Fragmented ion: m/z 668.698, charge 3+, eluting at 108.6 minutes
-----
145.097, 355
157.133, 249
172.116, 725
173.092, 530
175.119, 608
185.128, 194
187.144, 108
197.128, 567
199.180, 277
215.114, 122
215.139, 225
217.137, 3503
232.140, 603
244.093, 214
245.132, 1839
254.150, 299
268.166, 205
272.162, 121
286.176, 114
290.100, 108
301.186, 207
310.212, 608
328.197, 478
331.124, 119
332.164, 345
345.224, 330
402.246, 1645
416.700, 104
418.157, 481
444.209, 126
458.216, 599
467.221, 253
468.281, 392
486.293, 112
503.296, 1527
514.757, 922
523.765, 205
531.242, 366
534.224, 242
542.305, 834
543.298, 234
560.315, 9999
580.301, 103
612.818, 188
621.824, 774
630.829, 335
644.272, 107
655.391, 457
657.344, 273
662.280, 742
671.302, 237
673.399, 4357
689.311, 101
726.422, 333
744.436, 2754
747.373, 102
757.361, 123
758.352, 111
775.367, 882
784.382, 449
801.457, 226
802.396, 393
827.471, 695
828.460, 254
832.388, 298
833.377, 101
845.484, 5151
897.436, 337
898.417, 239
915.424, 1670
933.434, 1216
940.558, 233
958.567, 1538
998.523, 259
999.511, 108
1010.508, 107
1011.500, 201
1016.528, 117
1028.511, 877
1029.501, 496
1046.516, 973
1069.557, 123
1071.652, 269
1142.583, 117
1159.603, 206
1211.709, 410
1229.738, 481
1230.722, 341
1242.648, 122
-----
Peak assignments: 145.097 internal TA-CO; 157.133 internal AL-CO; 173.092 internal TA; 175.119 y1+; 185.128 internal AL; 187.144 internal TL-CO; 197.128 internal TL-H2O; 215.114 y2-NH3+; 215.139 internal TL; 217.137 a2+; 232.140 y2+; 244.093 internal DQ; 245.132 b2+; 254.150 internal IGT-H2O; 268.166 internal ITA-H2O; 272.162 internal IGT; 286.176 internal ITA; 290.100 internal SSD; 328.197 y3-NH3+; 331.124 internal SDQ; 332.164 b3+; 345.224 y3+; 402.246 y4+; 418.157 internal SSDQ; 444.209 internal SDQI; 503.296 y5+; 534.224 b5+; 542.305 y6-H2O+; 560.315 y6+; 644.272 b6-H2O+; 655.391 y7-H2O+; 662.280 b6+; 673.399 y7+; 726.422 y8-H2O+; 744.436 y8+; 747.373 a7+; 757.361 b7-H2O+; 775.367 b7+; 827.471 y9-H2O+; 828.460 y9-NH3+; 832.388 b8+; 845.484 y9+; 915.424 b9-H2O+; 933.434 b9+; 940.558 y10-H2O+; 958.567 y10+; 1028.511 b10-H2O+; 1029.501 b10-NH3+; 1046.516 b10+; 1071.652 y11+; 1142.583 b11-NH3+; 1159.603 b11+; 1211.709 y13-H2O+; 1242.648 b12-H2O+
First choice: MLSSDQIGTLITALGTGIGR
Confidence: near certain
Modified residues: none
Chemical formula: C85H150N24O29S
Monoisotopic mass: 2003.0721 Da
Intensity explained: 83%
Bond coverage: 17 of 19
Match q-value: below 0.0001
Protein: DNA gyrase subunit B (gyrB, A1AZ36)
Protein positions: 476-495

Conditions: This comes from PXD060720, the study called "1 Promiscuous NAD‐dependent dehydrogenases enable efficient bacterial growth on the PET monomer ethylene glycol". The origin of the sample is Paracoccus denitrificans SD1. Experimental condition: material: cells. The digesting enzyme was trypsin. Acquired on Orbitrap Exploris 480 with HCD.